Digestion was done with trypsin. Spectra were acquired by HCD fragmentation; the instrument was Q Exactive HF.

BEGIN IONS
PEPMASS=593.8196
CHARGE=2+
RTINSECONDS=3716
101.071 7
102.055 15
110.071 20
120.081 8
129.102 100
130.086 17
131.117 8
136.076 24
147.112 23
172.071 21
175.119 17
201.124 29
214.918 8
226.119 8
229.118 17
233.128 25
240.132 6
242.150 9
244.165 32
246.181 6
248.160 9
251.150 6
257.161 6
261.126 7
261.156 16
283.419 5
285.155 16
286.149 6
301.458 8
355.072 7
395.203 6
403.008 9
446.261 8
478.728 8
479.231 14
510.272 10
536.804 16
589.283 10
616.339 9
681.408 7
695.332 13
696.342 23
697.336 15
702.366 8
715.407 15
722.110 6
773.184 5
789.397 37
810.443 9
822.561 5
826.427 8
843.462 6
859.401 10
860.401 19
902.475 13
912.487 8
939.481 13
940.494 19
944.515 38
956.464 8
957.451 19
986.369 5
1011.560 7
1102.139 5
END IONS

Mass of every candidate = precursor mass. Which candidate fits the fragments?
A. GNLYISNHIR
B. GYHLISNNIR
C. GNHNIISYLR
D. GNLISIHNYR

The answer is D, GNLISIHNYR.

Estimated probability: 0.99
Ions assigned: 789.397 y6+; 136.076 imm. Y; 172.071 b2+; 110.071 imm. H; 175.119 y1+; 285.155 b3+; 902.475 y7+; 589.283 y4+; 702.366 y5+; 257.161 a3+; 395.203 y6++